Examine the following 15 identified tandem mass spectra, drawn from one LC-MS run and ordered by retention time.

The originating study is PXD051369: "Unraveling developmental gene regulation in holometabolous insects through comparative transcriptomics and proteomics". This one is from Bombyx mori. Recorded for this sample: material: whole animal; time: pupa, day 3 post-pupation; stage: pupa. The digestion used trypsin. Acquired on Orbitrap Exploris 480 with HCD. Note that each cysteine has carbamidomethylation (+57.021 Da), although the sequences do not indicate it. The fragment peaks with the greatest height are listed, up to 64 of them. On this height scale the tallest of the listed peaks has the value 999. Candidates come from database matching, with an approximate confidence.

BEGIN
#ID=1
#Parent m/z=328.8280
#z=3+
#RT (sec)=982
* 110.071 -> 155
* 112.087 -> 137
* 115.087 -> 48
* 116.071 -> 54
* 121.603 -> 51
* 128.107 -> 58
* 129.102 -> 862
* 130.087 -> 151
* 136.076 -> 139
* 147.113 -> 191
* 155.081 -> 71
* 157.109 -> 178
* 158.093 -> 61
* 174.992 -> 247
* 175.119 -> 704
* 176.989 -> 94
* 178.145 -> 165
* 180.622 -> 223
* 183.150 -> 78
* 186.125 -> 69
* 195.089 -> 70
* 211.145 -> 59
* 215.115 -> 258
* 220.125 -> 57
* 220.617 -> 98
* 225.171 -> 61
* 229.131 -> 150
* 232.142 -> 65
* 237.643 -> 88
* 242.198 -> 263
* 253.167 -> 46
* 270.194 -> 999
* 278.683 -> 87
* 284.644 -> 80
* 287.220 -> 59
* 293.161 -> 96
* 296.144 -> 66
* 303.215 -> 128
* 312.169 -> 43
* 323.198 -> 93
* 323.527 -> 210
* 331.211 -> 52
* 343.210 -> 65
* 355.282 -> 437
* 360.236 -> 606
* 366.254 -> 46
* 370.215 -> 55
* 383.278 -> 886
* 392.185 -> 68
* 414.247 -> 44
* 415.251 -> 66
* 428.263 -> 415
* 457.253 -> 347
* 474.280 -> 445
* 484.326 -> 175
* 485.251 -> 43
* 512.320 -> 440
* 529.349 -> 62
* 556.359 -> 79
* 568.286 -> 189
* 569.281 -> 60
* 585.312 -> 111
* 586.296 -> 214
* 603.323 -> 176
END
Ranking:
1. NPASHM[+15.9949]VGR (very likely)
Matched intensity: 14% | Taxon: Bombyx mori
Fragment ions:
immonium H 110.071
immonium R-NH3 112.087
y1-H2O 157.109
y1-NH3 158.093
y1 175.119
y2-NH3 215.115
y2 232.142
y3 331.211
y4-CH4SO 414.247

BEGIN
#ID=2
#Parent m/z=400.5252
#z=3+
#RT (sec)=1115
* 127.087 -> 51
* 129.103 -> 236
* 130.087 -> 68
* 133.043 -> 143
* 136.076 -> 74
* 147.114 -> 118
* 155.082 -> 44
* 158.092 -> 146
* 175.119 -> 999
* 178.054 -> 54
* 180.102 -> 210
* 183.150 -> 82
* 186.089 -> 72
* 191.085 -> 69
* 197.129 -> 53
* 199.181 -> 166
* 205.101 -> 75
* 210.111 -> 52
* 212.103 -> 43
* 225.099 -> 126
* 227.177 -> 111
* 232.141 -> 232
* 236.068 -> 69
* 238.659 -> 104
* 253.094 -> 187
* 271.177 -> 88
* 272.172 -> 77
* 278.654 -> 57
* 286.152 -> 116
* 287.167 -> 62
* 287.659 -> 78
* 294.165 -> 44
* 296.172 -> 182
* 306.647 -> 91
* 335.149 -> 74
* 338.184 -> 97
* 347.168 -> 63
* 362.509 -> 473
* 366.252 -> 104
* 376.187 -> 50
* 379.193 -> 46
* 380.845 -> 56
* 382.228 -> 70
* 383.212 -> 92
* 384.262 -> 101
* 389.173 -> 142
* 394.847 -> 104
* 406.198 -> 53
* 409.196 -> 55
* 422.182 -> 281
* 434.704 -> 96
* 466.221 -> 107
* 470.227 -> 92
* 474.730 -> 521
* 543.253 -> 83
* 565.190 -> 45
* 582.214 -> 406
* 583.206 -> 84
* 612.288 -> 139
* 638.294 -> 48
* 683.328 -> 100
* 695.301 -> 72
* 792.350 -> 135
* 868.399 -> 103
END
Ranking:
1. IM[+15.9949]AGGAAHQDGR (near certain)
Matched intensity: 29%
Fragment ions:
y1-NH3 158.092
y1 175.119
int AGG 186.089
b2-CH4SO 197.129
y2 232.141
y5++ 306.647
y3 347.168
precursor-CH4SO+++ 379.193
precursor-NH3+++ 394.847
y8++ 406.198
y9++ 434.704
y10++ 470.227
y5 612.288
y6 683.328
y9 868.399

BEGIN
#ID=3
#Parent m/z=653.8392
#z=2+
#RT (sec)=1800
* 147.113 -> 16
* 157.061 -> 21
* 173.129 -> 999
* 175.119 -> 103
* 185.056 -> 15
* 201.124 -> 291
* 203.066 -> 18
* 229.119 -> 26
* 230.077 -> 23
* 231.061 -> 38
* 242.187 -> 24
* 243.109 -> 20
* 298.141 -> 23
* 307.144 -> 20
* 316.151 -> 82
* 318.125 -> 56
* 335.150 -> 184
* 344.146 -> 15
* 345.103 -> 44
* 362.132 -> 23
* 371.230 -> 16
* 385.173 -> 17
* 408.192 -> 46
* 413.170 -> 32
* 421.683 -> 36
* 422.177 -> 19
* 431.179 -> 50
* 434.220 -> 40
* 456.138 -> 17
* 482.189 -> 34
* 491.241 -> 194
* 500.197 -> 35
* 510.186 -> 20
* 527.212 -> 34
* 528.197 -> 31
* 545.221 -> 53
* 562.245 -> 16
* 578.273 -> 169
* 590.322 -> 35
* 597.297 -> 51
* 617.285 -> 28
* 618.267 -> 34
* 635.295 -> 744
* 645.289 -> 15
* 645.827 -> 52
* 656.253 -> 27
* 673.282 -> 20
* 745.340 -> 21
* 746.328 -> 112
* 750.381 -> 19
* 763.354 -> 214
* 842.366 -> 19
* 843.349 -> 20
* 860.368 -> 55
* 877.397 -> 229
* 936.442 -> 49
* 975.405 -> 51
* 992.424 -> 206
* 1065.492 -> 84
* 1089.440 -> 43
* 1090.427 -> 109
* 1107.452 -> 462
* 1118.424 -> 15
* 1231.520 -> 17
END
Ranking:
1. IKEGESAAITCK (very likely)
Matched intensity: 6%
Fragment ions:
y1 147.113
b2 242.187
y2 307.144
b3 371.230
y3 408.192
y11++ 597.297
y7 750.381
y9 936.442
y10 1065.492
Probably co-isolated: SLDDNQGSGVCR, 2+, precursor 654.29. Ions: y1 175.119, b2 201.124, b3 316.151, y2 335.150, b4 431.179, y3 434.220, y4 491.241, b5 545.221, y5 578.273, y6 635.295, b6 673.282, y7 763.354, y8 877.397, y9 992.424, y10 1107.452

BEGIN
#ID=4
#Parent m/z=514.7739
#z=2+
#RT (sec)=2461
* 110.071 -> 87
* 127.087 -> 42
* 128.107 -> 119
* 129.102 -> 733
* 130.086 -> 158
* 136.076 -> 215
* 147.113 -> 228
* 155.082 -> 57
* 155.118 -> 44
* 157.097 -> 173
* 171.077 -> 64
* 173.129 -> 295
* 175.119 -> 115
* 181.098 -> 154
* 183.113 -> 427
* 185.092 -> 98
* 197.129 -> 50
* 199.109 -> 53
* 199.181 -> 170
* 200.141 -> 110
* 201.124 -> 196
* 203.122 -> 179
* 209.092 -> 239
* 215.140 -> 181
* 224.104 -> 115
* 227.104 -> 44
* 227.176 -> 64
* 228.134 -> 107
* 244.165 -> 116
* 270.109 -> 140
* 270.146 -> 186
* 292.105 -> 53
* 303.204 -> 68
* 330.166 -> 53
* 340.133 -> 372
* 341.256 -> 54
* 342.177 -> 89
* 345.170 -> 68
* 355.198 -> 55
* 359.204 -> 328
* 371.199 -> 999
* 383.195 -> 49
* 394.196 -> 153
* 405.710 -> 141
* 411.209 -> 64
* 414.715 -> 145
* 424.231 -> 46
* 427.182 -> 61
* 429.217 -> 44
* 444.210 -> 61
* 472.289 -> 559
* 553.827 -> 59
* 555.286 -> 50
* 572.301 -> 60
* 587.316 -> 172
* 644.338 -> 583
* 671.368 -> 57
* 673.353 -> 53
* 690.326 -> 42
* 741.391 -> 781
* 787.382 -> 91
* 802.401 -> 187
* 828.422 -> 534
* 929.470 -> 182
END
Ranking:
1. VTSPGDLPSR (near certain)
Matched intensity: 56%
Fragment ions:
int PG-CO 127.087
int PG 155.082
int SP-CO 157.097
a2 173.129
y1 175.119
b2-H2O 183.113
int SP 185.092
b2 201.124
int PGD 270.109
b3-H2O 270.146
y3-NH3 342.177
y3 359.204
y7++ 371.199
int PGDL 383.195
y8-H2O++ 405.710
y8++ 414.715
y4 472.289
y5 587.316
y6 644.338
y7 741.391
y8 828.422
y9 929.470

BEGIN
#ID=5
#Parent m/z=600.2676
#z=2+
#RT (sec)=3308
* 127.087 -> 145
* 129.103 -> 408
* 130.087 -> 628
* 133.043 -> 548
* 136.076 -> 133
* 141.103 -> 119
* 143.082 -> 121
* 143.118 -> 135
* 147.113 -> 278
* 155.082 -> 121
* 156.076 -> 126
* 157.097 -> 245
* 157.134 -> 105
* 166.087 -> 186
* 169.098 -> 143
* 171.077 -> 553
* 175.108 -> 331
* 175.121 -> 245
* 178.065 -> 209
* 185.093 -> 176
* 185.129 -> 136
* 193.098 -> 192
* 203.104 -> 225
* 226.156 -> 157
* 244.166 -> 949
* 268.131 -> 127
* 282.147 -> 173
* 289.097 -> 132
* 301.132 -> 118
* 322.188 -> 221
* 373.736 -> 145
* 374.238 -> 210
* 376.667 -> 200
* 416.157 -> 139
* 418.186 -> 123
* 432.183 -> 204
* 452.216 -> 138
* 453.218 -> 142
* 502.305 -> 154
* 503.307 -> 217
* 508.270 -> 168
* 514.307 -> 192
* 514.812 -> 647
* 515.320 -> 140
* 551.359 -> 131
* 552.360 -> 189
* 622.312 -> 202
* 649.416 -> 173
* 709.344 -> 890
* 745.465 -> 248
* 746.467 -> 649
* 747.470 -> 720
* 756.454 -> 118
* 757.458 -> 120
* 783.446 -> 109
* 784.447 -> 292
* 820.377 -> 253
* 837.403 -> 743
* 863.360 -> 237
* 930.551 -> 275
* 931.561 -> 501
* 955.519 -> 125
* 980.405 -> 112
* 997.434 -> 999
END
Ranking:
1. TTCQSNWFR (near certain)
Matched intensity: 30% | Taxon: Bombyx mori
Fragment ions:
immonium C(cam) 133.043
a2 175.108
y1 175.121
b2-H2O 185.093
b2 203.104
y2 322.188
y3 508.270
y4 622.312
y5 709.344
y6-NH3 820.377
y6 837.403
y7-NH3 980.405
y7 997.434

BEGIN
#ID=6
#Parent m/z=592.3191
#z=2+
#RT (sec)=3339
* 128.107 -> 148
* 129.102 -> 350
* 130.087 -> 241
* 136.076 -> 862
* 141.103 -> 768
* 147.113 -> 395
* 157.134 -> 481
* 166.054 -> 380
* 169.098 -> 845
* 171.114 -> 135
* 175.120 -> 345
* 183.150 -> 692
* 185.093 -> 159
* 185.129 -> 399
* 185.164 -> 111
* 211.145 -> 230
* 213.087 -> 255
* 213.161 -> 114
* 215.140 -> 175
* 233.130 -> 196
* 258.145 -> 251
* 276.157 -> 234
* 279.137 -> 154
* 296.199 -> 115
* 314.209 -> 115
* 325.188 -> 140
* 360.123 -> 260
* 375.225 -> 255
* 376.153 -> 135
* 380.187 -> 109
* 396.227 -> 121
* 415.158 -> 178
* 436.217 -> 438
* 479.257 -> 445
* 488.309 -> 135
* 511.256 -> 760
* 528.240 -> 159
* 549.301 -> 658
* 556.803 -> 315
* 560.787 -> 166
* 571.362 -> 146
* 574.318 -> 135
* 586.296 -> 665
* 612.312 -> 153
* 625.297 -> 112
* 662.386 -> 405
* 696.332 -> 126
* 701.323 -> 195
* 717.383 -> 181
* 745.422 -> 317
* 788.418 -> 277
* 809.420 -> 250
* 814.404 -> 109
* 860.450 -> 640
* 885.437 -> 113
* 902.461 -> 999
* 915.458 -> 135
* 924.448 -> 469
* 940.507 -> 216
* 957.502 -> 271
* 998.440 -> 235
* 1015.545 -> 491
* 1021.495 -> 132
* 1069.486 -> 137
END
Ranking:
1. APINANDIVEK (near certain)
Matched intensity: 35% | Taxon: Bombyx mori
Fragment ions:
y1-H2O 129.102
y1-NH3 130.087
a2 141.103
y1 147.113
b2 169.098
y2-H2O 258.145
y2 276.157
int PIN 325.188
y3 375.225
b4 396.227
int NAND 415.158
y4 488.309
y10++ 556.803
int PINAND 625.297
b7 696.332
y6 717.383
y7 788.418
b8 809.420
y8-NH3 885.437
y8 902.461
y9 1015.545
Probably co-isolated: YPDM[+15.9949]ILSSSR, 2+, precursor 592.78. Ions: y1 175.120, b3 376.153, y4 436.217, y5 549.301, y6 662.386, y8 924.448, y9 1021.495

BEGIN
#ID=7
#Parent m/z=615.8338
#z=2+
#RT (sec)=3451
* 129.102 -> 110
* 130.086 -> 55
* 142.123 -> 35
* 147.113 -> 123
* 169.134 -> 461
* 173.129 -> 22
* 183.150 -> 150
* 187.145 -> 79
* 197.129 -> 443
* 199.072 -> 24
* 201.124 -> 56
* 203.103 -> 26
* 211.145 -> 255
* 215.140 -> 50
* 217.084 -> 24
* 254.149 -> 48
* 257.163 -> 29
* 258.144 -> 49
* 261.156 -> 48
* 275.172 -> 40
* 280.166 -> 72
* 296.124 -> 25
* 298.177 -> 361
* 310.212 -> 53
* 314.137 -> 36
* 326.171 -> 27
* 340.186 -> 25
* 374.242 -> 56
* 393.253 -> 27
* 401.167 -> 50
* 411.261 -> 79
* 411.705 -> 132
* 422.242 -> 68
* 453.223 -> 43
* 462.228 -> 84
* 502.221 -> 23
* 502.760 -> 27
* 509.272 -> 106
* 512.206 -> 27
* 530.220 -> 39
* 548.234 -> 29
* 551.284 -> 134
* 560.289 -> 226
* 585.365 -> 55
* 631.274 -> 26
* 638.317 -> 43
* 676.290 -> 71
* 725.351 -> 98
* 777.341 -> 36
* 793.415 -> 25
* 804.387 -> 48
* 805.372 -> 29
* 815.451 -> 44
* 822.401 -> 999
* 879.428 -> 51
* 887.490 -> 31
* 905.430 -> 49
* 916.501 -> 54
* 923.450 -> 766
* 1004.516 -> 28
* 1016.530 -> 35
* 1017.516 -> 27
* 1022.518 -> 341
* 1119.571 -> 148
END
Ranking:
1. LTEAEEAIINK (very likely)
Matched intensity: 15% | Taxon: Bombyx mori
Fragment ions:
y1-H2O 129.102
y1-NH3 130.086
y1 147.113
a2 187.145
b2-H2O 197.129
b2 215.140
y2 261.156
b3-H2O 326.171
y3 374.242
y8 887.490
y9 1016.530
Probably co-isolated: IPVTPSESFQK, 2+, precursor 616.83. Ions: b2 211.145, y2 275.172, b3 310.212, b4 411.261, y3 422.242, y4 509.272, y5 638.317, y6 725.351, y7 822.401, y8 923.450, y9 1022.518, y10 1119.571

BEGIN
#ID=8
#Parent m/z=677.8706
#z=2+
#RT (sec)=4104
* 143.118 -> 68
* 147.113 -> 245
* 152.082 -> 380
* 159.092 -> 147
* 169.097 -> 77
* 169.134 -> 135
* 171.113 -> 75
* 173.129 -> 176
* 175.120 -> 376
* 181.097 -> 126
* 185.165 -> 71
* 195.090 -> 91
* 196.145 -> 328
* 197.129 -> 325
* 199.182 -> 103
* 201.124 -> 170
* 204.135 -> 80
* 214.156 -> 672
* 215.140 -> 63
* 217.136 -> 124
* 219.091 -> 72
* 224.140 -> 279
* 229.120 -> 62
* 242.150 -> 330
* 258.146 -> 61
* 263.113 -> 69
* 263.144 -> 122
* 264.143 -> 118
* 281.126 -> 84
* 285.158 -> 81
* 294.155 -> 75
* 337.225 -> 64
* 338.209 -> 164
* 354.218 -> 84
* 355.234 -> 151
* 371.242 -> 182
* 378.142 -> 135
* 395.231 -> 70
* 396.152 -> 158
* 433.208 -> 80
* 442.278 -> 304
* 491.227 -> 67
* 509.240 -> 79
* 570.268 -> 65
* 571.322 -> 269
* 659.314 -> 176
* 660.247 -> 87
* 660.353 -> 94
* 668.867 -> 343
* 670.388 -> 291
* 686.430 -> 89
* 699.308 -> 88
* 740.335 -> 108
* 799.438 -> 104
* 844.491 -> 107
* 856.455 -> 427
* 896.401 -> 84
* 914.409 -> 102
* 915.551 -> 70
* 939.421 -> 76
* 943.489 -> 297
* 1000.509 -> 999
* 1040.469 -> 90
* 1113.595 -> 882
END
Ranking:
1. QLLGSGEVEAPVR (near certain)
Matched intensity: 63% | Taxon: Bombyx mori
Fragment ions:
int LG-CO 143.118
int AP 169.097
int PV-CO 169.134
int LG 171.113
y1 175.120
int PV 197.129
int EV-CO 201.124
a2 214.156
b2-H2O 224.140
int EV 229.120
b2 242.150
int LGS 258.146
b3-H2O 337.225
b3-NH3 338.209
y3-NH3 354.218
b3 355.234
y3 371.242
b4-NH3 395.231
y4 442.278
y5 571.322
precursor-H2O++ 668.867
y6 670.388
y7 799.438
y8 856.455
y9 943.489
y10 1000.509
y11 1113.595

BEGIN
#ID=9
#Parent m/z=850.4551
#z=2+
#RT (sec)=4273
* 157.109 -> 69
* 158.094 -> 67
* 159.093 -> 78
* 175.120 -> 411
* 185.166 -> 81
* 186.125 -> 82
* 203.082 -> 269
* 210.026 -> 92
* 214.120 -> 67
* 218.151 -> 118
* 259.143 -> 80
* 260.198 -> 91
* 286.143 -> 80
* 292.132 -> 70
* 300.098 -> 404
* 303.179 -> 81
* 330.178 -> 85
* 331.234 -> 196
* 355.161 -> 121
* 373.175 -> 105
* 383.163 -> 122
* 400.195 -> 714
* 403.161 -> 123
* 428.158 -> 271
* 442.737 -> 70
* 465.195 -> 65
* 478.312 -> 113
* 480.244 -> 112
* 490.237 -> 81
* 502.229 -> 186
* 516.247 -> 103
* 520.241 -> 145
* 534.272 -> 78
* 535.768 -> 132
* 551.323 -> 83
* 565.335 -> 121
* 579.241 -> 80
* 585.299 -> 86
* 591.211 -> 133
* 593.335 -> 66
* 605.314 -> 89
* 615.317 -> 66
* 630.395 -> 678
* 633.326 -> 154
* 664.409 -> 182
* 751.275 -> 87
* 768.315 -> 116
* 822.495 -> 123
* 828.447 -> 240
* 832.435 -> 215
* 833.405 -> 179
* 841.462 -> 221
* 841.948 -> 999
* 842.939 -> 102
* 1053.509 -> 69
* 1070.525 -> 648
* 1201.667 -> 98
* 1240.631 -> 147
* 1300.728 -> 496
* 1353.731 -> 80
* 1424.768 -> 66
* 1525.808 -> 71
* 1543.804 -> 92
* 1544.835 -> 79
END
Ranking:
1. RAGDVTANVADVALATR (near certain)
Matched intensity: 54% | Taxon: Bombyx mori
Fragment ions:
y1-H2O 157.109
y1-NH3 158.094
y1 175.120
int NV-CO 186.125
int NV 214.120
y2-NH3 259.143
int VAD 286.143
y3-NH3 330.178
int GDVT 373.175
b4-NH3 383.163
b4 400.195
b9++ 442.737
b11++ 535.768
b12++ 585.299
y6 630.395
precursor-H2O++ 841.462
precursor-NH3++ 841.948
b11-NH3 1053.509
b11 1070.525
y12 1201.667
b13 1240.631
y13 1300.728
b14 1353.731
b15 1424.768
b16 1525.808
y16 1543.804

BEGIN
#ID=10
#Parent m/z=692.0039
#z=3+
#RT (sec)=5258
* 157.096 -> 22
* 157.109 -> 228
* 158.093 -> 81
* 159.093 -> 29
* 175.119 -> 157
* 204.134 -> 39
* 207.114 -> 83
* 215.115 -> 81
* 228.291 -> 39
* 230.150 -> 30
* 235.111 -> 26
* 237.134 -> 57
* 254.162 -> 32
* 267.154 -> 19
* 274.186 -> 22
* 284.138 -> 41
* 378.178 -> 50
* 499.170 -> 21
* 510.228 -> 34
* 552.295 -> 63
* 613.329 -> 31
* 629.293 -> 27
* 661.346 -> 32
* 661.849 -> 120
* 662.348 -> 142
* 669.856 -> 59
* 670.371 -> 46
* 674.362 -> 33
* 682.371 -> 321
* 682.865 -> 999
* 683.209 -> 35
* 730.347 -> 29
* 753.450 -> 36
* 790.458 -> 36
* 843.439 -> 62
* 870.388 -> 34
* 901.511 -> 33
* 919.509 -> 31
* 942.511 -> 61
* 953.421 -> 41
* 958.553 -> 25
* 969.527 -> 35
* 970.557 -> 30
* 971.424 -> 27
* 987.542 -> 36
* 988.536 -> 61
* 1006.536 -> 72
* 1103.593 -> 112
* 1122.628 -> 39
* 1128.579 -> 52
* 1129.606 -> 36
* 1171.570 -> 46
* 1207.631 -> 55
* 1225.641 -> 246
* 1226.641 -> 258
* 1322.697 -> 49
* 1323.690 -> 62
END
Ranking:
1. GTDHVCSLTPSEFQQLVR (very likely)
Matched intensity: 22% | Taxon: Bombyx mori
Fragment ions:
y1-H2O 157.109
y1-NH3 158.093
y1 175.119
y2 274.186
b5 510.228
y9++ 552.295
y6 790.458
b8 870.388
y7 919.509
b9-H2O 953.421
b9 971.424
y8-H2O 988.536
y8 1006.536
y9 1103.593
Probably co-isolated: RPWVLTFSYGR, 2+, precursor 691.37. Ions: b2 254.162, y6 730.347, y7 843.439, y8 942.511, b8 987.542, y9 1128.579, b10 1207.631, y10 1225.641

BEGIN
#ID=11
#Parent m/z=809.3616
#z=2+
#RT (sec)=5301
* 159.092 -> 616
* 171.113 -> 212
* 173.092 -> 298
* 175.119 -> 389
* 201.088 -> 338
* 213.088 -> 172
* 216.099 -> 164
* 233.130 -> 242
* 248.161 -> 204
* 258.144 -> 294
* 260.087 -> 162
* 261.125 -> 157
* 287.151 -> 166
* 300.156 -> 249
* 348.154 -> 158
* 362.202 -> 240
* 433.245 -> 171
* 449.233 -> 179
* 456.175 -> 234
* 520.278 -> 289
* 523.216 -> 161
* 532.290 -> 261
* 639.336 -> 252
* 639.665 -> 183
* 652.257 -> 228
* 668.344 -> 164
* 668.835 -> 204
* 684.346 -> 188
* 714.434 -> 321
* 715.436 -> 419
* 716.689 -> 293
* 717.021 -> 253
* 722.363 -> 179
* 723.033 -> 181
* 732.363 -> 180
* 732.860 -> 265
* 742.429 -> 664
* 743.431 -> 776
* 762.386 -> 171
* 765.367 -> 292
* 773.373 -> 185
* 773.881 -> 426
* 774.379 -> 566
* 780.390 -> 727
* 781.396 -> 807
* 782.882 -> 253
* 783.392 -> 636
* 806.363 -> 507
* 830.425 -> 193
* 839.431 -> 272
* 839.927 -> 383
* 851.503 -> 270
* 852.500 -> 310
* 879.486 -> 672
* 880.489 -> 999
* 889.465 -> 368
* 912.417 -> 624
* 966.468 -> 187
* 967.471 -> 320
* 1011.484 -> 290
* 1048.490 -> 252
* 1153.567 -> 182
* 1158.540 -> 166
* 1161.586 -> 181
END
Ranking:
1. AESGDFVFLEDCTK (very likely)
Matched intensity: 12%
Fragment ions:
a2 173.092
b2 201.088
y2 248.161
y4 523.216
y5 652.257
y7 912.417
b9 966.468
y8 1011.484
y9 1158.540

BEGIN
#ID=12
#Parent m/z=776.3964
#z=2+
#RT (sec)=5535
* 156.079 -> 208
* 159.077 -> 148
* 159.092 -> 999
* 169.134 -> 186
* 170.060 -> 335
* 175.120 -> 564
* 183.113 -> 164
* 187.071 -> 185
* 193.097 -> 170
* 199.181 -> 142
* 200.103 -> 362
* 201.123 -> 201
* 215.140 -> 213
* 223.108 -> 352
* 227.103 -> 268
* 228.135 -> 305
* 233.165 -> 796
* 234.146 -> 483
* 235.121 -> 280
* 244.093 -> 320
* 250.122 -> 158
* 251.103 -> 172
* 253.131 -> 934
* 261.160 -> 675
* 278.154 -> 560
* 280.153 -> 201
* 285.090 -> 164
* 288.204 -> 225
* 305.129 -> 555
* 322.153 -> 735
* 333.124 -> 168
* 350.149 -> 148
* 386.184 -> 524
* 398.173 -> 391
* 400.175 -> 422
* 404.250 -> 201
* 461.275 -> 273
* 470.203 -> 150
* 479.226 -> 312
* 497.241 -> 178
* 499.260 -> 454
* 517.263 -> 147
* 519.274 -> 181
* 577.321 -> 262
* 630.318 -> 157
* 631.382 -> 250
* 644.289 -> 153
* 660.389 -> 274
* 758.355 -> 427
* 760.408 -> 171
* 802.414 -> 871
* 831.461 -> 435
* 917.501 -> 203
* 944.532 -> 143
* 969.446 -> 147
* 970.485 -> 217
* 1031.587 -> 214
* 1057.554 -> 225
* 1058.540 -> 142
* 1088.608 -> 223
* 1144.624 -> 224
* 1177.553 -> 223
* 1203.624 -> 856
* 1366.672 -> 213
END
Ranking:
1. WYNGSIAEAVNLSK (near certain)
Matched intensity: 20%
Fragment ions:
immonium W 159.092
y2 234.146
a2 322.153
b2 350.149
y4 461.275
y6 631.382
y7 760.408
y8 831.461
y9 944.532
y10 1031.587
y11 1088.608

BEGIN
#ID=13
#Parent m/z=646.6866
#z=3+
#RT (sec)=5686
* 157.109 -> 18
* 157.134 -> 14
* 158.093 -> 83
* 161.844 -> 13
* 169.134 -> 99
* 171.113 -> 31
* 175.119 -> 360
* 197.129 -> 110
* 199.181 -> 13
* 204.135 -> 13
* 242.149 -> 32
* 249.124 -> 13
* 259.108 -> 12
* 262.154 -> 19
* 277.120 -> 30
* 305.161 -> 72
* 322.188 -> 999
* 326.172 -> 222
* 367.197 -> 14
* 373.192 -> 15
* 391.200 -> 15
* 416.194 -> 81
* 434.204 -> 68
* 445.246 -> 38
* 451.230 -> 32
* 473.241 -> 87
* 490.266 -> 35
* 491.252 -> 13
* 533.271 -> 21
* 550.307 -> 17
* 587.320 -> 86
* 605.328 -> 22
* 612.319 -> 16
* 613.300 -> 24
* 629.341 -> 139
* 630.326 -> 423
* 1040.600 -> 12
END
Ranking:
1. GIAIGNGLSDPVHQLVYGK (very likely)
Matched intensity: 3% | Taxon: Bombyx mori
Fragment ions:
b2 171.113
y2 204.135
b3 242.149
y3 367.197
y9 1040.600

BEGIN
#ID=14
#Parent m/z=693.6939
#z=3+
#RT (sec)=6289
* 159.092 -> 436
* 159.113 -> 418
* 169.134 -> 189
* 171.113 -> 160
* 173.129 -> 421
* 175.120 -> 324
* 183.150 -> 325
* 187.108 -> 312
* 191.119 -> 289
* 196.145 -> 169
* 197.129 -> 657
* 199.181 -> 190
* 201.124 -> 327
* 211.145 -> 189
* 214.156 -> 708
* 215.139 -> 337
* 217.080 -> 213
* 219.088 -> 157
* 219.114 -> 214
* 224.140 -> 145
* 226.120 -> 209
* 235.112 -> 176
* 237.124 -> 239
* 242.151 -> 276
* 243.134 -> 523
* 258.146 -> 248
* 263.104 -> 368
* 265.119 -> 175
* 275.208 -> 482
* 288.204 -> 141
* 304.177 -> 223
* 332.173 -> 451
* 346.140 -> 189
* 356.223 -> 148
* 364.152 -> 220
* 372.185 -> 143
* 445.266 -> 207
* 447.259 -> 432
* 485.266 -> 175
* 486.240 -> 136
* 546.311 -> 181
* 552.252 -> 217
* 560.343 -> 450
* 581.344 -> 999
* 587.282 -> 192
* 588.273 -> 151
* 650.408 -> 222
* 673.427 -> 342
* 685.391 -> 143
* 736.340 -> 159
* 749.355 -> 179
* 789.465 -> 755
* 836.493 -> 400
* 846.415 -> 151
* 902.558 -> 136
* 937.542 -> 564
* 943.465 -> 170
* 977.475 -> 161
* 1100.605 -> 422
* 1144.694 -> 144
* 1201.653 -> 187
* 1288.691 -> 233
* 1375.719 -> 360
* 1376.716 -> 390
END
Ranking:
1. QLFDTVSSTYTYLLGDKK (near certain)
Matched intensity: 35% | Taxon: Bombyx mori
Fragment ions:
y3-NH3++ 187.108
a2 214.156
b2-H2O 224.140
b2 242.151
y2 275.208
int FDT-H2O 346.140
int FDT 364.152
y4 447.259
b4-H2O 486.240
y5 560.343
b5-H2O 587.282
b5-NH3 588.273
y6 673.427
y7 836.493
y8 937.542
y9 1100.605
y10 1201.653
y11 1288.691
y12 1375.719
y12 isotope 1376.716

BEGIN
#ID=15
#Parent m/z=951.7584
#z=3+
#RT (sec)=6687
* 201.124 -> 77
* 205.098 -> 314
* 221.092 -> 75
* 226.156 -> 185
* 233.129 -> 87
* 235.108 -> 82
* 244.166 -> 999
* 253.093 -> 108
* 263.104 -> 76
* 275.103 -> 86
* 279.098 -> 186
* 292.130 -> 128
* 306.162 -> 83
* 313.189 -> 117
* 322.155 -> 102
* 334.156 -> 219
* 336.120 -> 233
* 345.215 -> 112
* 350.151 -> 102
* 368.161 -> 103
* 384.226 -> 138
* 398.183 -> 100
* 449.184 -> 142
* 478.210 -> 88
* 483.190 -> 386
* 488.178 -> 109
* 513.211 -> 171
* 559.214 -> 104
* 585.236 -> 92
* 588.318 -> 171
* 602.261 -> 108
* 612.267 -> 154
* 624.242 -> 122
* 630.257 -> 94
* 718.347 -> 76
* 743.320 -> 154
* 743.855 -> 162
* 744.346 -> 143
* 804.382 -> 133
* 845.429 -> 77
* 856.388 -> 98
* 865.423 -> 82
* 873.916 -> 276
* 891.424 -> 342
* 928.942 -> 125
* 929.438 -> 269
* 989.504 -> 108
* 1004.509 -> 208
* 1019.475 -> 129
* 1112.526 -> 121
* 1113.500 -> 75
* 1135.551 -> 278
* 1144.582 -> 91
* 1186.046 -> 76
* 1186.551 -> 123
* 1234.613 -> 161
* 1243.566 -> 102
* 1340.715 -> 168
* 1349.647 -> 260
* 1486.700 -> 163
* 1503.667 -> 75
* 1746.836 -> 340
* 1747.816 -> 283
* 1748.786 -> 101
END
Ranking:
1. FGYDFWYQPYHDVMISSEWGTPK (near certain)
Matched intensity: 76%
Fragment ions:
int IS 201.124
b2 205.098
int GY 221.092
y2-H2O 226.156
int DF-CO 235.108
y2 244.166
int HD 253.093
int DF 263.104
int YD 279.098
int YQ 292.130
int FW-CO 306.162
int FW 334.156
int GYD 336.120
y3 345.215
b3-H2O 350.151
b3 368.161
y4-H2O 384.226
int PYH 398.183
int DFW 449.184
int WYQ 478.210
b4 483.190
int PYHD 513.211
y5 588.318
a5 602.261
b5 630.257
int PYHDVM 743.320
y13++ 743.855
y15++ 873.916
y8 891.424
y16-H2O++ 928.942
y16-NH3++ 929.438
y9 1004.509
y17++ 1019.475
y18++ 1112.526
y10 1135.551
y19++ 1186.046
y19++ isotope 1186.551
y11 1234.613
y20++ 1243.566
y12 1349.647
y13 1486.700
y15 1746.836